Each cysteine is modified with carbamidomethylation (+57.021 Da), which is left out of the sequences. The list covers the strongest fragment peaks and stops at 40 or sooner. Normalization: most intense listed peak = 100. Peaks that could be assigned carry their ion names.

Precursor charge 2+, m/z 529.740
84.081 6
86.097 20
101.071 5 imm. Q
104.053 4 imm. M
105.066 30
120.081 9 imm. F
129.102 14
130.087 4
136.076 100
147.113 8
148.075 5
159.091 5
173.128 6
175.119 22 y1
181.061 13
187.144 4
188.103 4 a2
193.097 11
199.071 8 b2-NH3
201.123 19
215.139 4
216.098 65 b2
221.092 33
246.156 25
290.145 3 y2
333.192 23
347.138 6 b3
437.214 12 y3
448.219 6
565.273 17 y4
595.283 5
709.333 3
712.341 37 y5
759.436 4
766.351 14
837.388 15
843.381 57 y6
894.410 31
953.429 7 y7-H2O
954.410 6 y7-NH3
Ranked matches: {"SQMFQFDR": 0.99}
Chemical formula: C46H67N13O14S; Monoisotopic mass: 1057.4651 Da; Intensity explained: 39%; Observed mass: 1057.465 Da; Residues the ladder does not order: S1-Q2

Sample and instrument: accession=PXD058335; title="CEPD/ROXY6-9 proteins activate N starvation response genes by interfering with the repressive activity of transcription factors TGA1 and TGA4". The specimen is from Arabidopsis thaliana. The peptides result from digestion with trypsin. The experiment used Q Exactive HF as its mass spectrometer. Peaks come from MaxQuant's processed lists, in which most multiply charged fragments are given as 1+.